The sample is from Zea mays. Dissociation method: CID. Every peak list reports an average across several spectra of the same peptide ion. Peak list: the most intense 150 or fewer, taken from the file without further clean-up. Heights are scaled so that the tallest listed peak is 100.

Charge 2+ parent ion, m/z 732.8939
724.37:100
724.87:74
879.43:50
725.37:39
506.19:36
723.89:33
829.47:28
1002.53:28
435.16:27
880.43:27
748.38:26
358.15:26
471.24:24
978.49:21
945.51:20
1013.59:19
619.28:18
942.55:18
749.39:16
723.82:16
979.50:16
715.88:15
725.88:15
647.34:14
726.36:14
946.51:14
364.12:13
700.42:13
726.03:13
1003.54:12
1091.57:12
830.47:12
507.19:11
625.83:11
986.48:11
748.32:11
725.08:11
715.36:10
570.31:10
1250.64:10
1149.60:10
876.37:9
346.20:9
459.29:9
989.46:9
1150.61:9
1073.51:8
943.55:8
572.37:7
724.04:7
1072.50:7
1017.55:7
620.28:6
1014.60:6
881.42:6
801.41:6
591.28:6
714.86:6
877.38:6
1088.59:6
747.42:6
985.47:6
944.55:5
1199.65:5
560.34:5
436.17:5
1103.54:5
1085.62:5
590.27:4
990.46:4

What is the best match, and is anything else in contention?
1) QHDAAIEQLIQAK	very strong, 99%

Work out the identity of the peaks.
y3	346.20
b3-NH3	364.12
b4-NH3	435.16
y4	459.29
b5-NH3	506.19
b5-NH3 13C	507.19
y5	572.37
b6-NH3	619.28
b6-NH3 13C	620.28
y6	700.42
precursor-NH3++	724.37
precursor-NH3++ 13C	724.87
precursor-NH3++ 13C2	725.37
precursor-NH3++ 13C3	725.88
b7-NH3	748.32
y7	829.47
y7 13C	830.47
b8-NH3	876.37
b8-NH3 13C	877.38
y8	942.55
y8 13C	943.55
y8 13C2	944.55
b9-NH3	989.46
b9-NH3 13C	990.46
y9	1013.59
y9 13C	1014.60
y11	1199.65

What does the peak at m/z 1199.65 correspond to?
The ion at m/z 1199.65 is y11, corresponding to the last 11 residues (DAAIEQLIQAK), charge 1+.

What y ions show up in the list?
y3, y4, y5, y6, y7, y8, y9 and y11.

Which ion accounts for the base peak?
Peak at m/z 724.37, assigned precursor-NH3++: the whole peptide after loss of ammonia.